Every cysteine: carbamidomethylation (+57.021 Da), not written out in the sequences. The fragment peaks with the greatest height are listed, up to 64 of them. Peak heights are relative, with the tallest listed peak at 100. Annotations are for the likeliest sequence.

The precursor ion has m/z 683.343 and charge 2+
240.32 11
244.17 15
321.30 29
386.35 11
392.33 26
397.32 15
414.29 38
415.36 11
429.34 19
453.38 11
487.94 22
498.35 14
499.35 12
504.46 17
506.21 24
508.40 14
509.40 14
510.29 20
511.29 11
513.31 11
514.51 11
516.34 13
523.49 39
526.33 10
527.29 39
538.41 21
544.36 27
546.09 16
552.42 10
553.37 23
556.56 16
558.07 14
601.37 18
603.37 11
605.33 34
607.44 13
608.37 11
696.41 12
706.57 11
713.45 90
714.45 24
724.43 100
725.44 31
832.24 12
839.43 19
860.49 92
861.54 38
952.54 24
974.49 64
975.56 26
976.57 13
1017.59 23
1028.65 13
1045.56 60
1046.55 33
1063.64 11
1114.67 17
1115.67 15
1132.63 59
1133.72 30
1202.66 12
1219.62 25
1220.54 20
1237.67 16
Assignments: 724.43 y7; 860.49 b7; 713.45 b6; 974.49 b8; 1045.56 b9; 1132.63 b10; 527.29 b4; 523.49 b9++; 414.29 b3; 861.54 b7 iso1; 605.33 y11++; 1046.55 b9 iso1; 725.44 y7 iso1; 1133.72 b10 iso1; 321.30 y3; 392.33 y4; 975.56 b8 iso1; 1219.62 b11; 714.45 b6 iso1; 952.54 y9; 506.21 y5; 1017.59 a9; 487.94 b8++; 1220.54 b11 iso1; 510.29 b4-NH3; 839.43 y8; 1114.67 b10-H2O; 1115.67 b10-H2O iso1; 397.32 b3-NH3; 696.41 b6-NH3; 1202.66 b11-NH3; 386.35 a3; 415.36 b3 iso1
Peptide: RQEIDAFNASSK
P(correct): 0.99
Molecular formula: C57H92N18O21; Calculated mass: 1364.6684 Da; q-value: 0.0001; Protein match: Xanthine dehydrogenase molybdopterin binding subunit (B9G79_06135, A0A1Z3N6T1); Organism: Bdellovibrio bacteriovorus

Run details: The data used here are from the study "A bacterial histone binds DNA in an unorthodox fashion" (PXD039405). Sample details: organism: Bdellovibrio bacteriovorus; material: cells; extract: sucrose gradient top fraction (soluble cytosolic proteins); method: LTQ Orbitrap Velos, CID, 120 min stepped gradient. Protease for the digest: trypsin. Fragmentation was carried out by CID. Fragment tolerance: 0.5 m/z.